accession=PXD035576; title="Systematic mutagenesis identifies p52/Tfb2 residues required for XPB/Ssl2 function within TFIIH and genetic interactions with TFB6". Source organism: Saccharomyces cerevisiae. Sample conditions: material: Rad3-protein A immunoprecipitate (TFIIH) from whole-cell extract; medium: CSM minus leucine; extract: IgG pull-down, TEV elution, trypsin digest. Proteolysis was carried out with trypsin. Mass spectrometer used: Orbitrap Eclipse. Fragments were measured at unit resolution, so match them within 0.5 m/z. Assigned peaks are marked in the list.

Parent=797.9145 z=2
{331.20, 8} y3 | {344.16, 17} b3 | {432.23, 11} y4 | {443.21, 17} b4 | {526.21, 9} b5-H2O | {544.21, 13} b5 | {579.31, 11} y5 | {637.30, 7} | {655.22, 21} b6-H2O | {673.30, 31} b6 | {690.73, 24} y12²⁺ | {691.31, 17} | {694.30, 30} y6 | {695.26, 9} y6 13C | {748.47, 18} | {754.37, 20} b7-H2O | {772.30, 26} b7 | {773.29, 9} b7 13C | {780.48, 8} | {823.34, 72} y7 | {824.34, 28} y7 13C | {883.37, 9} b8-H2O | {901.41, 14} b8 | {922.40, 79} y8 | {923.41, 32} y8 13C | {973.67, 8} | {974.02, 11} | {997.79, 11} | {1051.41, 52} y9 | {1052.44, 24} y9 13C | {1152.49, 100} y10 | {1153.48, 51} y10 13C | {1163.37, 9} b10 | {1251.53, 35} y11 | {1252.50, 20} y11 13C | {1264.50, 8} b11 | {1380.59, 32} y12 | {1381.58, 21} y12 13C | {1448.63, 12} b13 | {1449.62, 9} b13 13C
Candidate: TLEVTEVEDFTALK (99%)
Error: +0.4 ppm
Cleavages seen: 11 of 13
Source protein: General transcription and DNA repair factor IIH helicase subunit XPD/RAD3 (RAD3, P06839)
Residues: 387-400
Protein's organism: Saccharomyces cerevisiae
Neutral mass: 1593.814 Da
Order not fixed by the main ion series: T1-L2, A12-L13